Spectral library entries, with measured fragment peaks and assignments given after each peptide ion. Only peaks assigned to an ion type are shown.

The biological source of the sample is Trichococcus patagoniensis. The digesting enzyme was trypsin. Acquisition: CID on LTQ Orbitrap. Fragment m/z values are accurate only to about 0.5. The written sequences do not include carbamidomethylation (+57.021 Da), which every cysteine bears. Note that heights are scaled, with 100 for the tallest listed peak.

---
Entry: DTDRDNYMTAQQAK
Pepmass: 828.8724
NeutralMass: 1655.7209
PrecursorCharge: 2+
Mz: [459.94,474.10,488.14,545.03,603.11,646.20,663.56,716.96,720.66,771.41,777.14,819.62,852.09,880.09,1011.22,1012.34,1094.29,1112.32,1165.34,1183.18,1184.14,1311.27,1312.10,1439.46,1440.64,1510.39,1511.31]
RelativeIntensity: [3.6,3.8,3.3,6.6,11.7,11.6,25.4,3.6,8.7,100.0,12.6,17.0,3.2,10.3,22.0,13.1,5.7,16.6,6.2,26.2,8.9,24.5,8.3,22.6,4.9,11.0,9.3]
ion: ["a4","y4","b4","y5","b5","y6","y11^2","b6","y12^2","y13^2","y7","p-18^2","a7","b7","b8","b8 iso1","b9-18","b9","b10-18","b10","b10 iso1","b11","b11 iso1","b12","b12 iso1","b13","b13 iso1"]
How sure: 0.99

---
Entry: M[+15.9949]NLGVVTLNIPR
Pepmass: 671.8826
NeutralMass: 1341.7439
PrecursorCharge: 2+
Mz: [261.99,272.15,358.14,375.17,385.11,431.97,514.26,531.14,612.23,630.02,713.42,812.32,958.24,968.42,1054.32,1071.25,1081.47]
RelativeIntensity: [11.7,36.3,8.1,58.6,5.3,13.7,24.9,59.4,20.7,34.4,42.9,100.0,12.6,95.1,22.1,68.7,13.6]
ion: ["b2","y2","b3-17","b3","y3","b4","b5-17","b5","y5","b6","y6","y7","b9","y9","b10-17","b10","y10"]
How sure: 0.99

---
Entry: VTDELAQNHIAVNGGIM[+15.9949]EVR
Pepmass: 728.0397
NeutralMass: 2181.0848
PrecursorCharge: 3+
Mz: [316.12,596.58,629.38,637.40,646.12,663.40,703.40,713.35,720.37,777.28,812.95,816.82,869.29,891.50,933.80,954.97,990.38,991.37,1004.44,1042.22,1061.60,1192.43]
RelativeIntensity: [11.1,59.7,14.2,27.0,56.0,21.3,68.3,12.2,22.1,51.9,66.7,20.1,31.3,45.8,16.3,11.7,31.1,100.0,18.2,18.9,11.6,20.7]
ion: ["b3","b11^2","b6","b12-18^2","b12^2","y5","b13^2","y13^2","y6","y7","y15^2","b16^2","y16^2","y8","y17^2","b18^2","y9","y18^2","b19^2","y19^2","y10","b11"]
How sure: 0.99